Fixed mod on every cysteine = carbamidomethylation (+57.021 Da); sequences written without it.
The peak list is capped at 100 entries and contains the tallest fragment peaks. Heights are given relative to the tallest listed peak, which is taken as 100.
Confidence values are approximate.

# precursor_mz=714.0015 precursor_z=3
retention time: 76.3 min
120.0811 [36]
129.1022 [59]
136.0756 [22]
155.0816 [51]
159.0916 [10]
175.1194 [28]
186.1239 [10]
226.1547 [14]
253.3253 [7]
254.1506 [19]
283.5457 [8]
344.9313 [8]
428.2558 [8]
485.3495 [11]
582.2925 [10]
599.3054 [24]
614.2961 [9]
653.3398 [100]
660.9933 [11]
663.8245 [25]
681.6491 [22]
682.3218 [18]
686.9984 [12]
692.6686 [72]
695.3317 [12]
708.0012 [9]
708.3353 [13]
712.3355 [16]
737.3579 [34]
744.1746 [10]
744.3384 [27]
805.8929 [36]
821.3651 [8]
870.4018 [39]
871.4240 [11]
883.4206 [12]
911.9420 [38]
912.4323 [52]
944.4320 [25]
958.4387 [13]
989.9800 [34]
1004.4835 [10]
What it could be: {"PGVM[Oxidation]EHFETATRDPSFFR": "confident"}
Formula: C95H138N26O29S | Mass error: -0.8 ppm | Intensity explained: 55% | Cleavages seen: 10 of 17 | Neutral mass: 2138.983 Da | Termini: one end was not made by the enzyme | Residues the ladder does not order: T9-D13, P14-F17
Assigned peaks:
* 120.0811 = immonium F
* 155.0816 = b2
* 175.1194 = y1
* 226.1547 = a3
* 254.1506 = b3
* 599.3054 = y10++
* 653.3398 = y5
* 663.8245 = y11++
* 681.6491 = y17+++
* 692.6686 = p-CH4SO+++
* 708.0012 = p-H2O+++
* 708.3353 = p-NH3+++
* 737.3579 = y12++
* 744.3384 = b13++
* 805.8929 = y13++
* 870.4018 = y14++

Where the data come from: enzyme=trypsin. Instrument of acquisition: Q Exactive HF.